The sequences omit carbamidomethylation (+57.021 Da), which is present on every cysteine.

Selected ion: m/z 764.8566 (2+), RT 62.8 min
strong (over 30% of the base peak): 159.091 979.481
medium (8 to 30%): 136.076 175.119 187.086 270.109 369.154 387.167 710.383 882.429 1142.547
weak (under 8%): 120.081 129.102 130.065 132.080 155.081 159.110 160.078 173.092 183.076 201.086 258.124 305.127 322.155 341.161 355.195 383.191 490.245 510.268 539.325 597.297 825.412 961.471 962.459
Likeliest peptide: EAWYPGDLSYATR
Assignment confidence: 99%
Modifications: none; Elemental formula: C70H97N17O22; Monoisotopic mass: 1527.6994 Da; Precursor error: -0.5 ppm; Explained intensity: 85%; Cleavages seen: 9 of 12; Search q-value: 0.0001; Precursor neutral mass: 1527.699 Da; Stretches of unproven order: E1-A2, Y10-T12
Peaks accounted for:
175.119: y1
510.268: y4
597.297: y5
710.383: y6
825.412: y7
882.429: y8
979.481: y9
490.245: y9++
1142.547: y10
201.086: b2
387.167: b3
961.471: y9-H2O
962.459: y9-NH3
183.076: b2-H2O
369.154: b3-H2O
173.092: a2
155.081: int PG
258.124: int AW
270.109: int PGD
383.191: int PGDL
136.076: immonium Y
159.091: immonium W

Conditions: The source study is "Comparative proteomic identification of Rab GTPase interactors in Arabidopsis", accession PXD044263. Sample species: Arabidopsis thaliana. Sample conditions: strain: Col-0; material: roots; treatment: naphthyl acetic acid; dose: 5 µM; time: 3 days after treatment (17 days growth); medium: 0.3x Murashige and Skoog, 1% sucrose, liquid; extract: anti-GFP co-immunoprecipitation of crosslinked microsomes. The proteins underwent trypsin digestion. The mass spectrometer was Q Exactive.